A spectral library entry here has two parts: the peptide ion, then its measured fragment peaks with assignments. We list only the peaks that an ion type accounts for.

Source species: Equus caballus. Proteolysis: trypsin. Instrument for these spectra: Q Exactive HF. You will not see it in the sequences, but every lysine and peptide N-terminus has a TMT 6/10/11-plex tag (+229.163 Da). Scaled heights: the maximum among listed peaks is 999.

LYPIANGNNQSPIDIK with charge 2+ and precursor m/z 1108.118
136.0756 = 18 imm. Y
183.1491 = 84 int. PI-CO
211.1438 = 53 int. PI
230.1700 = 950 cleaved tag
233.1282 = 19 int. YP-CO
243.1088 = 19 int. NQ
261.1231 = 31 int. YP
282.1810 = 35 int. PIA
315.2589 = 389 a1
326.1705 = 74 int. PID
343.2538 = 999 b1
374.2071 = 14 int. YPI
376.2752 = 515 y1
396.2235 = 26 int. PIAN
413.2030 = 22 int. SPID
445.2445 = 14 int. YPIA
478.3222 = 224 a2
489.3592 = 897 y2
506.3171 = 948 b2
567.2873 = 19 int. PIANGN
603.3693 = 96 b3
604.3863 = 270 y3
688.4586 = 117 a4
716.4534 = 238 b4
759.4958 = 35 a5
787.4904 = 158 b5
796.5126 = 20 y5-H2O
814.5225 = 523 y5
855.4706 = 14 y14(2+)
855.9741 = 17 y14(2+) M+1
883.5429 = 22 y6-H2O
901.5527 = 255 y6
958.5554 = 44 b7
1011.6022 = 19 y7-H2O
1012.5883 = 48 y7-NH3
1029.6141 = 45 y7
1072.5973 = 59 b8
1099.6161 = 73 precursor-NH3(2+)
1126.6292 = 17 y8-NH3
1143.6555 = 61 y8
1186.6405 = 49 b9
1257.7012 = 28 y9
1286.7054 = 24 a10
1314.7101 = 127 b10
1373.7360 = 24 a11
1383.7236 = 17 b11-H2O
1384.7100 = 26 b11-NH3
1401.7323 = 86 b11
1411.7385 = 23 y11-NH3
1428.7623 = 76 y11
1482.7742 = 32 y12-NH3
1499.8000 = 87 y12
1611.8721 = 16 b13
1612.8789 = 34 y13
1692.9193 = 51 y14-NH3
1709.9423 = 117 y14
1726.8945 = 68 b14
1855.9723 = 15 y15-NH3
1873.0018 = 31 y15
Estimated confidence: 99%

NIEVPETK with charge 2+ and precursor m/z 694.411
230.1699 = 645 cleaved tag
243.1336 = 21 int. IE
316.2175 = 75 a1
328.1499 = 18 int. PET
343.2084 = 19 y4-H2O(2+)
344.2127 = 447 b1
376.2754 = 215 y1
429.3016 = 182 a2
457.2964 = 197 b2
477.3228 = 220 y2
558.3442 = 109 a3
569.3119 = 30 b3-NH3
586.3392 = 991 b3
606.3660 = 36 y3
657.4129 = 133 a4
667.3980 = 17 b4-H2O
685.4077 = 544 b4
703.4181 = 999 y4
782.4608 = 12 b5
802.4865 = 176 y5
911.5016 = 45 b6
913.5175 = 22 y6-H2O
931.5291 = 139 y6
1012.5508 = 21 b7
1044.6141 = 61 y7
Estimated confidence: 99%

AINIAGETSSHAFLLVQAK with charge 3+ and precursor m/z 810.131
110.0716 = 853 imm. H
120.0809 = 130 imm. F
187.0712 = 39 int. GE
209.1031 = 52 int. HA
228.1345 = 39 int. IN
230.1701 = 999 cleaved tag
273.2121 = 57 a1
301.2072 = 68 b1
376.2753 = 564 y1
414.2911 = 77 b2
447.3126 = 316 y2
528.3345 = 121 b3
558.3445 = 57 y3-NH3
575.3710 = 341 y3
613.4240 = 36 a4
641.4173 = 129 b4
646.8422 = 183 b11-H2O(2+)
655.8483 = 265 b11(2+)
674.4396 = 367 y4
691.3665 = 373 b12(2+)
694.4454 = 35 b5-H2O
712.4554 = 145 b5
764.9008 = 248 b13(2+)
787.5239 = 254 y5
821.4429 = 119 b14(2+)
870.5283 = 32 a7
898.5201 = 130 b7
900.6070 = 166 y6
999.5717 = 62 b8
1047.6747 = 162 y7
1068.5905 = 42 b9-H2O
1086.6000 = 83 b9
1118.7140 = 103 y8
1145.6388 = 39 a10
1155.6201 = 153 b10-H2O
1173.6285 = 228 b10
Estimated confidence: 99%

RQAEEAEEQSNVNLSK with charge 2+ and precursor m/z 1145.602
230.1700 = 999 cleaved tag
376.2752 = 559 y1
386.2708 = 255 b1
445.2963 = 35 y2-H2O
463.3072 = 684 y2
497.3033 = 55 b2-NH3
514.3300 = 49 b2
557.3723 = 32 a3
568.3392 = 38 b3-NH3
576.3912 = 301 y3
585.3655 = 59 b3
586.7903 = 32 b8(2+)
650.8192 = 39 b9(2+)
673.4052 = 70 y4-NH3
686.4142 = 47 a4
690.4338 = 404 y4
697.3820 = 90 b4-NH3
714.4089 = 224 b4
742.3512 = 34 b11-H2O(2+)
751.3572 = 143 b11(2+)
789.5032 = 125 y5
800.8920 = 49 b12(2+)
815.4564 = 82 a5
826.4232 = 67 b5-NH3
843.4514 = 299 b5
849.4017 = 40 b13-NH3(2+)
857.9132 = 155 b13(2+)
886.5151 = 39 y6-NH3
897.4627 = 46 b6-NH3
903.5450 = 110 y6
990.5775 = 149 y7
1015.5350 = 83 a7
1026.5015 = 68 b7-NH3
1043.5311 = 204 b7
1101.6106 = 37 y8-NH3
1118.6362 = 124 y8
1136.5994 = 220 precursor-H2O(2+)
1137.0948 = 913 precursor-NH3(2+)
1155.5471 = 71 b8-NH3
1172.5726 = 236 b8
1247.6763 = 118 y9
1272.6405 = 37 a9
1283.6064 = 41 b9-NH3
1300.6327 = 80 b9
1359.6746 = 32 a10
1370.6471 = 32 b10-NH3
1376.7212 = 62 y10
1387.6650 = 45 b10
1430.7314 = 39 y11-NH3
1447.7570 = 121 y11
1473.7137 = 42 a11
1484.6799 = 54 b11-NH3
1501.7039 = 132 b11
1572.7794 = 144 a12
1576.8021 = 76 y12
1600.7777 = 53 b12
1601.7798 = 62 b12 M+1
1686.8243 = 35 a13
1697.7914 = 46 b13-NH3
1714.8176 = 118 b13
1799.9098 = 117 a14
1800.9092 = 156 a14 M+1
1827.9021 = 44 b14
1886.9386 = 74 y15-H2O
1887.9342 = 97 y15-H2O M+1
1897.9167 = 52 b15-NH3
1904.9344 = 36 y15
1905.9359 = 48 y15 M+1
1914.9376 = 69 b15
1915.9346 = 115 b15 M+1
Estimated confidence: 99%